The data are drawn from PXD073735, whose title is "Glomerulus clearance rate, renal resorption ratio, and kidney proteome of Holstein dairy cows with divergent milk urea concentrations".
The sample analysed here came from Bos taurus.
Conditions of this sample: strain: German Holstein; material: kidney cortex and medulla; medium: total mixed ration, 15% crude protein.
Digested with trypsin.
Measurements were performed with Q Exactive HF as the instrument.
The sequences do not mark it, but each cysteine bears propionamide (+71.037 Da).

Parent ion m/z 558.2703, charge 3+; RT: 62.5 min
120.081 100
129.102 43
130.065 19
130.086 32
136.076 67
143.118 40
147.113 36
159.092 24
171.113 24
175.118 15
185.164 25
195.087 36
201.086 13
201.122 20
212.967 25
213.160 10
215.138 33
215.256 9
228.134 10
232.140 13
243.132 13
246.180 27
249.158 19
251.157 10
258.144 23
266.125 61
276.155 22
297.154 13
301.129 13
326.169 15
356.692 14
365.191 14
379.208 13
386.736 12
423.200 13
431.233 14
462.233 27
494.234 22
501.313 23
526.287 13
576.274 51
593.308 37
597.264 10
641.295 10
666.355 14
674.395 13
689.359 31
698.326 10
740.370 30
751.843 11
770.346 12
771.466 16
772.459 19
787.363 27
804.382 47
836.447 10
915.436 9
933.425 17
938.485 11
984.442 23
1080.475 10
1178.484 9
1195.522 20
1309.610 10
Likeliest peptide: VAGHIDFEDLNWEK (0.99)
Modifications: none
Formula: C76H109N19O24
Monoisotopic mass: 1671.7893 Da
Mass error: -0.1 ppm
Cleavages seen: 13 of 13
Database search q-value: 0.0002
Protein: Retinol dehydrogenase 13 (RDH13, A0AAA9SGR5)
Position in protein: 178-191
Species: Bos taurus
Precursor neutral mass: 1671.789 Da
Specificity: one end was not made by the enzyme
Stretches of unproven order: none
Annotated peaks:
120.081 100 immonium F
129.102 43 y1-H2O+
130.065 19 none
130.086 32 y1-NH3+
136.076 67 none
143.118 40 a2+
147.113 36 y1+
159.092 24 immonium W
171.113 24 b2+
175.118 15 none
185.164 25 none
195.087 36 int GH
201.086 13 none
201.122 20 none
212.967 25 none
213.160 10 none
215.138 33 none
215.256 9 none
228.134 10 b3+
232.140 13 none
243.132 13 none
246.180 27 none
249.158 19 none
251.157 10 none
258.144 23 y2-H2O+
266.125 61 int AGH
276.155 22 y2+
297.154 13 b6++
301.129 13 int NW
326.169 15 none
356.692 14 none
365.191 14 b4+
379.208 13 int AGHI
386.736 12 none
423.200 13 int GHID
431.233 14 none
462.233 27 y3+
494.234 22 none
501.313 23 none
526.287 13 none
576.274 51 y4+
593.308 37 b6+
597.264 10 none
641.295 10 none
666.355 14 none
674.395 13 none
689.359 31 y5+
698.326 10 none
740.370 30 b7+
751.843 11 y12++
770.346 12 none
771.466 16 none
772.459 19 none
787.363 27 y13++
804.382 47 y6+
836.447 10 none
915.436 9 none
933.425 17 y7+
938.485 11 none
984.442 23 b9+
1080.475 10 none
1178.484 9 y9-NH3+
1195.522 20 y9+
1309.610 10 none